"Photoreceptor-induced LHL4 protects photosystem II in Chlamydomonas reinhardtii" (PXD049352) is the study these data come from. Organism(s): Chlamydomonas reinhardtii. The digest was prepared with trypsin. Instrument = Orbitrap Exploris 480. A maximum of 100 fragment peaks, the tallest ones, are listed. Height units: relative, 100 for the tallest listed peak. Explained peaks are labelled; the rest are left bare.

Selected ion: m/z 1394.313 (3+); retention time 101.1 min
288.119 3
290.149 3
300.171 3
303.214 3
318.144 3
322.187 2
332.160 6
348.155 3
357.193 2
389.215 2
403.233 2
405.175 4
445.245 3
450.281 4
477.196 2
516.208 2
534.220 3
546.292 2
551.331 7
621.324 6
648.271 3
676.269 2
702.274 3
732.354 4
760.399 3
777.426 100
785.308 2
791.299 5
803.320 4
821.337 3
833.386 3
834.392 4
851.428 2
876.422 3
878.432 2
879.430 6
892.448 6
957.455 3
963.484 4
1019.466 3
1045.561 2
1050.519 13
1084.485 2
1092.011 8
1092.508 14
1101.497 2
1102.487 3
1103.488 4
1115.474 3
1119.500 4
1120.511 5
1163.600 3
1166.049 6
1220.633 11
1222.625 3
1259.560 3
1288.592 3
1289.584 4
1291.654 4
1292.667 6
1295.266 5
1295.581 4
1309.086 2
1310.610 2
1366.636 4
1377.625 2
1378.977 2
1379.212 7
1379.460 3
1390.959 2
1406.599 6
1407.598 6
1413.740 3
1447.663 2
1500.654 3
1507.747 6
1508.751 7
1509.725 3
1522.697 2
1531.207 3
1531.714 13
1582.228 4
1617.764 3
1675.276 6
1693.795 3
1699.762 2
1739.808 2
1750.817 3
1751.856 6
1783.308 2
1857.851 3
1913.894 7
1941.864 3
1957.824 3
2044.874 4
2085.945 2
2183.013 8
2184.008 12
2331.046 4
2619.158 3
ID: no reliable match